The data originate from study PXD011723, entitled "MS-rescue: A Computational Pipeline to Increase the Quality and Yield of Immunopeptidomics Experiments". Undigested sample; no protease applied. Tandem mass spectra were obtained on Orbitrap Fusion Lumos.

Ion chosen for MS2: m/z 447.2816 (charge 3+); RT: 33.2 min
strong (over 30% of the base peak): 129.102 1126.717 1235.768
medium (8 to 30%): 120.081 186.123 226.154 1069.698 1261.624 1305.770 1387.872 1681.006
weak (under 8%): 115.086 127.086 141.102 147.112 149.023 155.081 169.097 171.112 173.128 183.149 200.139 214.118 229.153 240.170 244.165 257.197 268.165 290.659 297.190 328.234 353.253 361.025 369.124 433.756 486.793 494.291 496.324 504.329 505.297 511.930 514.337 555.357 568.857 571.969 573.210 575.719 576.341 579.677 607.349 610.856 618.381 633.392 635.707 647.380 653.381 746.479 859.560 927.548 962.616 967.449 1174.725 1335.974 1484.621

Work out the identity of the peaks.
- 505.297: y4
- 633.392: y5
- 746.479: y6
- 859.560: y7
- 1069.698: y9
- 1126.717: y10
- 214.118: b2
- 186.123: a2
- 268.165: int GPL
- 514.337: int KKKE

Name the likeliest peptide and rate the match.
1. NVGPLIIKKKET | 0.99

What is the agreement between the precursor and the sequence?
Theoretical m/z = 447.2818, thus error = -0.4 ppm.

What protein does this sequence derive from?
CDGSH iron-sulfur domain-containing protein 1 (CISD1, Q9NZ45), residues 97 to 108.